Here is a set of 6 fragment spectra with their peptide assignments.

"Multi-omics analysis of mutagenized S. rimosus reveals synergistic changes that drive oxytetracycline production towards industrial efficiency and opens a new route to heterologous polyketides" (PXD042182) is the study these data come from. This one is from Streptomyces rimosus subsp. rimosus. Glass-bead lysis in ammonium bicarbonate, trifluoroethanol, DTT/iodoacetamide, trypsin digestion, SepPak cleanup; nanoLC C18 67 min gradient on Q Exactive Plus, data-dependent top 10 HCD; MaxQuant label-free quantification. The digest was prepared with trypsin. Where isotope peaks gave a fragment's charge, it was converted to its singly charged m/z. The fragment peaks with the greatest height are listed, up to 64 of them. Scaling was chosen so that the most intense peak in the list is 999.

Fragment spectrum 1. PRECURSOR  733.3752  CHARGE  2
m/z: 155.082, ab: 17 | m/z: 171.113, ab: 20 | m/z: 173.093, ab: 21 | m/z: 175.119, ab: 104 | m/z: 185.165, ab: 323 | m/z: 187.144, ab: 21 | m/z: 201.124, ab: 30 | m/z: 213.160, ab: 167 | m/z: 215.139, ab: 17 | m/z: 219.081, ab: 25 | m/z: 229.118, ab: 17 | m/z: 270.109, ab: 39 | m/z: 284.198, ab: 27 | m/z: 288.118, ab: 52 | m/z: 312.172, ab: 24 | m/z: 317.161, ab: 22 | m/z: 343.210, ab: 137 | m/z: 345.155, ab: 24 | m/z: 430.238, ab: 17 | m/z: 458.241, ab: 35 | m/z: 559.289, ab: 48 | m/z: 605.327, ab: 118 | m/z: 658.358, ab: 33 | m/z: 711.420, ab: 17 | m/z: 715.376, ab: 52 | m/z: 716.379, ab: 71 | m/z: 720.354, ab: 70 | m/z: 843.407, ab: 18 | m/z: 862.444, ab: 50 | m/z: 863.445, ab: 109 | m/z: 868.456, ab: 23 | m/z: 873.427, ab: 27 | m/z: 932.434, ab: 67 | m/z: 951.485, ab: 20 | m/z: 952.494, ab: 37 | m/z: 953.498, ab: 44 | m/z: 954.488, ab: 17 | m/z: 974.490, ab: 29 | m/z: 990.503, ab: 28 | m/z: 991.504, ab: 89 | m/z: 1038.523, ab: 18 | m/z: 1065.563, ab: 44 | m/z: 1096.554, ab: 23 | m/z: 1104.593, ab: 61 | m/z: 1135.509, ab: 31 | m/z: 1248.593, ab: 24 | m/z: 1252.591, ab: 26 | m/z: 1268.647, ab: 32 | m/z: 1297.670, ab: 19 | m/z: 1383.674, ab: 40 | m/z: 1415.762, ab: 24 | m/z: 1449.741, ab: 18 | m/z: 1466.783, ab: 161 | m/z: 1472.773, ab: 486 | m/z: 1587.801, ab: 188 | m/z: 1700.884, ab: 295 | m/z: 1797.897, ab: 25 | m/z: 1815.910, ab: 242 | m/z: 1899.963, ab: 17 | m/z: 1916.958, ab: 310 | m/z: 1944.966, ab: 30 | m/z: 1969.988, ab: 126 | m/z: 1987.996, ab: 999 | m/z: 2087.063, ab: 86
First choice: GGTFLQFGVTDPAR
How sure: 90%
Competing matches: none close
Calculated mass: 1464.7361 Da
Precursor mass error: -0.2 ppm
Matched intensity: 9%
Bond coverage: 8 of 13
Neutral mass: 1464.736 Da
Peaks accounted for:
175.119	y1
343.210	y3
345.155	b4-H2O
458.241	y4
559.289	y5
658.358	y6
715.376	y7
862.444	y8
990.503	y9

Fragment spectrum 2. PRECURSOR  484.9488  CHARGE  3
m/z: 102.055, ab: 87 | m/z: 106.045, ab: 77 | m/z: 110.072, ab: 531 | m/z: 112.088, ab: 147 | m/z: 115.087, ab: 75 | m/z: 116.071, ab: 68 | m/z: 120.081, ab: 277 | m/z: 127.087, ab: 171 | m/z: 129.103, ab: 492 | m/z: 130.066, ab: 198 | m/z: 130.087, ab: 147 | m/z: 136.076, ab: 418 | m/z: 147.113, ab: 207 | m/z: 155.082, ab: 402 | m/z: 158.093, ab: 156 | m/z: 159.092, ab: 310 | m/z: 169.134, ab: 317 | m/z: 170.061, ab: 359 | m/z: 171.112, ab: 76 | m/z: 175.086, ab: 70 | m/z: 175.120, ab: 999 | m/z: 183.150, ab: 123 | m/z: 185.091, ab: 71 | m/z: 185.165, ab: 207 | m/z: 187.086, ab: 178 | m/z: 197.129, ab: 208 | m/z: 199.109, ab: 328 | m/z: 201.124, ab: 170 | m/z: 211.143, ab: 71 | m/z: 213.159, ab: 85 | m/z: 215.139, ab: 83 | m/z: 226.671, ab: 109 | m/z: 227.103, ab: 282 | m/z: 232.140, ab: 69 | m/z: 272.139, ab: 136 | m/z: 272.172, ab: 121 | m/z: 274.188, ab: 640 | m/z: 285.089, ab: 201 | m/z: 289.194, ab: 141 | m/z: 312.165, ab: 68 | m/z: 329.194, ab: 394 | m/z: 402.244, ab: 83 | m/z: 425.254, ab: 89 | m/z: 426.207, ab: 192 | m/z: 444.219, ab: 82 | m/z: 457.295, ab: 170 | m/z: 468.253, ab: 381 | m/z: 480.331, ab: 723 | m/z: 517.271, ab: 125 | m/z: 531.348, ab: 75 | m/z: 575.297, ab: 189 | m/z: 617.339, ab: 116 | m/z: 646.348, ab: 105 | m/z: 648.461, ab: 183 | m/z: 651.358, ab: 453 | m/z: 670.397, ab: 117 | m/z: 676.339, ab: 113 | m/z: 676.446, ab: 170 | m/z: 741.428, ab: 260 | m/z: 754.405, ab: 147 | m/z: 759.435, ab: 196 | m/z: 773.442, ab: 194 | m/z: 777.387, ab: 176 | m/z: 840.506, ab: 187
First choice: IRPLPVTTWDVR
How sure: 99%
Competing matches: none close
Calculated mass: 1451.8249 Da
Precursor mass error: -0.2 ppm
Matched intensity: 29%
Bond coverage: 7 of 11
Neutral mass: 1451.825 Da
Peaks accounted for:
112.088	imm(R-NH3)
127.087	b2-NH3^2
158.093	y1-NH3
159.092	imm(W)
175.120	y1
274.188	y2
289.194	b5^2
480.331	b4
575.297	y4
676.339	y5
676.446	b6
777.387	y6

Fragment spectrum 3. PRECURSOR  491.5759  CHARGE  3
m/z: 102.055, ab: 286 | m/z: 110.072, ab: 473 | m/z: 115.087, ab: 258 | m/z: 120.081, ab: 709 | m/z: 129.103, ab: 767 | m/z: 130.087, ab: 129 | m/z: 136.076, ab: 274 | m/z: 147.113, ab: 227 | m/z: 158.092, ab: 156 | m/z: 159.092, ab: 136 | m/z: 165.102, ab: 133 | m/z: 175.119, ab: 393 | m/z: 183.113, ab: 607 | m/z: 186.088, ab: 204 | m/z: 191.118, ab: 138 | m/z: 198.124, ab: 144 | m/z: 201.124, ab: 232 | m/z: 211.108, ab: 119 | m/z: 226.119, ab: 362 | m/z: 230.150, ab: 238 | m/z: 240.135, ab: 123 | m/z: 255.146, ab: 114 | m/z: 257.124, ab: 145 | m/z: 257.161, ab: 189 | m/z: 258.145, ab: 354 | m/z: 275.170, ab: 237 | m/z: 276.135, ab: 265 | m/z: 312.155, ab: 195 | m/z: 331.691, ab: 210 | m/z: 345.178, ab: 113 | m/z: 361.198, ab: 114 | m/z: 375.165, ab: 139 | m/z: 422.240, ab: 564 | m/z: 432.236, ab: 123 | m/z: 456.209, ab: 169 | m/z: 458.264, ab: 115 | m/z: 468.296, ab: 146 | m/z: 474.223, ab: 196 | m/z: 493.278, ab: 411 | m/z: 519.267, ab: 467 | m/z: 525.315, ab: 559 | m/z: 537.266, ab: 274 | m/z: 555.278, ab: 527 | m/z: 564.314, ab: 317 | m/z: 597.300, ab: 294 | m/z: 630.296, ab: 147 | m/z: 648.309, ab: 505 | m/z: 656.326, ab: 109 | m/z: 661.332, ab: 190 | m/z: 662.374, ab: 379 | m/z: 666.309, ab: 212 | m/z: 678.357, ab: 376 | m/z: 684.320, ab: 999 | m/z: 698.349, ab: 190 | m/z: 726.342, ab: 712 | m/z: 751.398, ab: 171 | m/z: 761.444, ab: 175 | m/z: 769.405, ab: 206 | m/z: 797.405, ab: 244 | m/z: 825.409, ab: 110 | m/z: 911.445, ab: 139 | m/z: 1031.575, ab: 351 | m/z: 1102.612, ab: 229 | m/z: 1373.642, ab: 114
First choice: VERPDEVESAWR
How sure: 99%
Competing matches: none close
Calculated mass: 1471.7056 Da
Precursor mass error: +0.2 ppm
Matched intensity: 23%
Bond coverage: 8 of 11
Neutral mass: 1471.706 Da
Peaks accounted for:
102.055	imm(E)
158.092	y1-NH3
159.092	imm(W)
175.119	y1
201.124	a2
211.108	b2-H2O
361.198	y2
432.236	y3
519.267	y4
597.300	b5
630.296	y5-H2O
648.309	y5
698.349	a6
726.342	b6
825.409	b7
1373.642	y11

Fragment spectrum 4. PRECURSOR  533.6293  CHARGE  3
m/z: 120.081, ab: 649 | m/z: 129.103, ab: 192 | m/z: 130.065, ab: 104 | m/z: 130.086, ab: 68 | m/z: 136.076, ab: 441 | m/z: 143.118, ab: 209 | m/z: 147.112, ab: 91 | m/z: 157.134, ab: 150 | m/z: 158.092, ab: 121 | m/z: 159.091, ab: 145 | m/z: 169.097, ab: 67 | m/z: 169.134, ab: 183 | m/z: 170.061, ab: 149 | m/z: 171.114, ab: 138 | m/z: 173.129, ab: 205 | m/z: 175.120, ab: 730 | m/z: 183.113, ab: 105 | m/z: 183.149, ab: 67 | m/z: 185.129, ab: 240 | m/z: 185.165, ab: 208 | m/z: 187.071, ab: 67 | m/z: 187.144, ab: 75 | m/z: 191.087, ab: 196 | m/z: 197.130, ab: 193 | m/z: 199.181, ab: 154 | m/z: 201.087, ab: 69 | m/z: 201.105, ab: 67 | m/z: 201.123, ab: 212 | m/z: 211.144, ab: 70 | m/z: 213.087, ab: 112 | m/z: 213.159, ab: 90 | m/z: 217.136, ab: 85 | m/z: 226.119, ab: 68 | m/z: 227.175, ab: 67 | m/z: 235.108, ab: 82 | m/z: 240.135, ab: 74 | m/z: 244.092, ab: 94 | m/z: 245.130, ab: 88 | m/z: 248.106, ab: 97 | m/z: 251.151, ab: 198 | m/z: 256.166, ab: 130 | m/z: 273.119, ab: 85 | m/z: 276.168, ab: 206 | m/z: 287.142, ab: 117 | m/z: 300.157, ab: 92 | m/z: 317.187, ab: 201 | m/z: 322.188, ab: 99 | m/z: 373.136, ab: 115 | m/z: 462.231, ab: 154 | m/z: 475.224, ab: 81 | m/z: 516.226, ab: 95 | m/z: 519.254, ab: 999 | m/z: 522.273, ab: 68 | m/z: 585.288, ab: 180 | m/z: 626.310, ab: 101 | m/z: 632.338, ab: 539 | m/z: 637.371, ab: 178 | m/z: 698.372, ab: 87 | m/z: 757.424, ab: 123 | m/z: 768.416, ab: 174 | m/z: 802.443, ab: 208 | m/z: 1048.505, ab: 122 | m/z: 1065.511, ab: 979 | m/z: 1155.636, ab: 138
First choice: IVNEELVGILGGETR
How sure: 99%
Competing matches: none close
Calculated mass: 1597.8675 Da
Precursor mass error: -0.9 ppm
Matched intensity: 32%
Bond coverage: 9 of 14
Neutral mass: 1597.866 Da
Peaks accounted for:
158.092	y1-NH3
175.120	y1
185.165	a2
213.159	b2
244.092	int GGE
276.168	y2
373.136	int NEE
462.231	y4
519.254	y5
585.288	b5
632.338	y6
698.372	b6
802.443	y8

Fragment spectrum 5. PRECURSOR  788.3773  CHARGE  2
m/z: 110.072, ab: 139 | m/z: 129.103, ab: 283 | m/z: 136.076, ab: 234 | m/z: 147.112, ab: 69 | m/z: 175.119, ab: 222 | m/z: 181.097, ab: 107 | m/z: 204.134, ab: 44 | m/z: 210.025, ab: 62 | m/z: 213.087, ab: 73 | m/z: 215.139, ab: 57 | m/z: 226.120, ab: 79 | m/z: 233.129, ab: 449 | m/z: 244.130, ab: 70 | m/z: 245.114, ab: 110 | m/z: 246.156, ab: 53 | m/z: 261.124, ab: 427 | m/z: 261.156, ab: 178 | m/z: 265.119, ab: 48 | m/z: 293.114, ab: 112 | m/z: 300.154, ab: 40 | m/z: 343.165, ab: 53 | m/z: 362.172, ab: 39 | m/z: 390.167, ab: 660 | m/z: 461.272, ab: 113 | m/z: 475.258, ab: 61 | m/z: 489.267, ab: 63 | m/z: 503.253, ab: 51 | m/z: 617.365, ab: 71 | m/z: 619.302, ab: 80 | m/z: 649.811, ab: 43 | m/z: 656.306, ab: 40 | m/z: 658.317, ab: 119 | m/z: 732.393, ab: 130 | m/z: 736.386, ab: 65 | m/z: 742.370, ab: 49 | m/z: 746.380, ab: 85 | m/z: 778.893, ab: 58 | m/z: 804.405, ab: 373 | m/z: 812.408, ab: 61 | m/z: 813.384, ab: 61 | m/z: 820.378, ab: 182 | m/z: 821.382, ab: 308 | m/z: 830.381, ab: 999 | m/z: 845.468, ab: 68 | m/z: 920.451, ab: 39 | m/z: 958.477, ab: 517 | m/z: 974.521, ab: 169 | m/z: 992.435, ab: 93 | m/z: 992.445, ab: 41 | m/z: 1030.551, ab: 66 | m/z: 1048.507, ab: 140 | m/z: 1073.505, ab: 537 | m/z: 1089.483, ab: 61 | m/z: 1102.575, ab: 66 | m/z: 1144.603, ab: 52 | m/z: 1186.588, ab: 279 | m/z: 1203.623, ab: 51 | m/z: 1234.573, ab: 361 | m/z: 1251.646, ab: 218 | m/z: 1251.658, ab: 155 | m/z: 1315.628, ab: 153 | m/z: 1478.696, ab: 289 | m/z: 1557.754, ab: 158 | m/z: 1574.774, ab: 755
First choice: PYEIDKPDEQWR
How sure: 99%
Competing matches: none close
Calculated mass: 1574.7365 Da
Precursor mass error: +2.2 ppm
Matched intensity: 50%
Bond coverage: 7 of 11
Neutral mass: 1574.740 Da
Peaks accounted for:
136.076	imm(Y)
175.119	y1
213.087	int PD
233.129	a2
244.130	int DK
261.124	b2
265.119	int YE-CO
293.114	int YE
362.172	a3
390.167	b3
475.258	a4
503.253	b4
649.811	y10-NH3^2
658.317	y10^2
746.380	b6
830.381	y6
958.477	y7
1073.505	y8
1186.588	y9
1315.628	y10
1478.696	y11

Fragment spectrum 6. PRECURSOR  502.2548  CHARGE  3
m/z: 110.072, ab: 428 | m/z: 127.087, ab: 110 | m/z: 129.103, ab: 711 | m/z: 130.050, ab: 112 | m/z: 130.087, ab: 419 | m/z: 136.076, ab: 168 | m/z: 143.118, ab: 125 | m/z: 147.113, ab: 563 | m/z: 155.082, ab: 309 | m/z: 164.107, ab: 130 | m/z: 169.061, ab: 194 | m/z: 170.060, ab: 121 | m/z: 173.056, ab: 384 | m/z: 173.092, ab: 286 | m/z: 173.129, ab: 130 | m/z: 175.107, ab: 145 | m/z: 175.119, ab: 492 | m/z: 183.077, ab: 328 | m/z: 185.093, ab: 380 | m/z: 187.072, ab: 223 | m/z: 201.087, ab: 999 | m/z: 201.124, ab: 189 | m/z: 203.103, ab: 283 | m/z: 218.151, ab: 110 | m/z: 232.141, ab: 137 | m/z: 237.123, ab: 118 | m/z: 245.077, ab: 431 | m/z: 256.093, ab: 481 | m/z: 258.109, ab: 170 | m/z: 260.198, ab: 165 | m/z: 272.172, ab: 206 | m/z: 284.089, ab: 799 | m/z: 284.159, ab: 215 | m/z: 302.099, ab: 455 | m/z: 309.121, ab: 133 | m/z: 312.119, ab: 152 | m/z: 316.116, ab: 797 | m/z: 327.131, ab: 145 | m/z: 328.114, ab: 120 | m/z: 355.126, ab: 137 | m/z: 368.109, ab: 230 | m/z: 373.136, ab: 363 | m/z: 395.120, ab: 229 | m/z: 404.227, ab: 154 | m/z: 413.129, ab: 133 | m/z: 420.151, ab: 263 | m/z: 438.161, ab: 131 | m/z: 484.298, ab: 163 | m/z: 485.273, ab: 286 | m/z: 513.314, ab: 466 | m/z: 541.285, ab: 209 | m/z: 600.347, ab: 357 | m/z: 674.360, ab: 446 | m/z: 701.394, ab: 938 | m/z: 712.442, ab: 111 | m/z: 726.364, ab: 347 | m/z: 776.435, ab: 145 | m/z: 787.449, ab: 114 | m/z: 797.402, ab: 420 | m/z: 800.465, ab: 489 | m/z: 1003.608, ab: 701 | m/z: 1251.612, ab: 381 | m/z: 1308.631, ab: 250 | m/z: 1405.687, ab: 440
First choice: VPGPDELAGGAHGTAR
How sure: 99%
Competing matches: none close
Calculated mass: 1503.7430 Da
Precursor mass error: -0.3 ppm
Matched intensity: 16%
Bond coverage: 8 of 15
Neutral mass: 1503.743 Da
Peaks accounted for:
110.072	imm(H)
175.119	y1
404.227	y4
541.285	y5
726.364	y8
797.402	y9
1251.612	y13
1308.631	y14
1405.687	y15